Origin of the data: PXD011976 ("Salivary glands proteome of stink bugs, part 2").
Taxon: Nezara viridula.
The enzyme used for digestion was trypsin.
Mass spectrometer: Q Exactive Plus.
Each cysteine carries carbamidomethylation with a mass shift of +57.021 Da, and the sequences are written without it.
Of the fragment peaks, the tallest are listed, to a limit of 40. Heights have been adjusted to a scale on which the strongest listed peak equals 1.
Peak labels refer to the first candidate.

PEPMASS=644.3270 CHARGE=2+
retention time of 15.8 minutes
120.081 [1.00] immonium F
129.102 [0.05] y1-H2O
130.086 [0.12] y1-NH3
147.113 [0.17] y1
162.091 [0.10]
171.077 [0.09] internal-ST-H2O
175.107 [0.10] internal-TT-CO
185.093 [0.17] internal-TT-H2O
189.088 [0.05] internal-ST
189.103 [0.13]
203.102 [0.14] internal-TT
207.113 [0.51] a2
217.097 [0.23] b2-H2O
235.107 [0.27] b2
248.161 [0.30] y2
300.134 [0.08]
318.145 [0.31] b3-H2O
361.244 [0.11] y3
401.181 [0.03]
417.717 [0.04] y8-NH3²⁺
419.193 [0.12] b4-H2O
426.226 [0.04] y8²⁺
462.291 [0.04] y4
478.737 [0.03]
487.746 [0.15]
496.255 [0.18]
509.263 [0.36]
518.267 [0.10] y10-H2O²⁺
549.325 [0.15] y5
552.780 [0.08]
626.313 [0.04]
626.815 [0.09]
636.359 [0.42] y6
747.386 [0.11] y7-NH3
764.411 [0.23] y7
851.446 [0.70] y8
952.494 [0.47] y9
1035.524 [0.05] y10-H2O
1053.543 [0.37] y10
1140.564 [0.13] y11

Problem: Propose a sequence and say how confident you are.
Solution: FSTTSQSSTITK [99%]

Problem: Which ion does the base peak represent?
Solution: The signal at m/z 120.081 is annotated immonium F: the immonium ion of phenylalanine.

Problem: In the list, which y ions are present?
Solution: y1, y2, y3, y4, y5, y6, y7, y8, y9, y10 and y11.

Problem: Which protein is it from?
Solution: Uncharacterized protein (NEZAVI_LOCUS3782, A0A9P0H2R7), residues 1081 to 1092.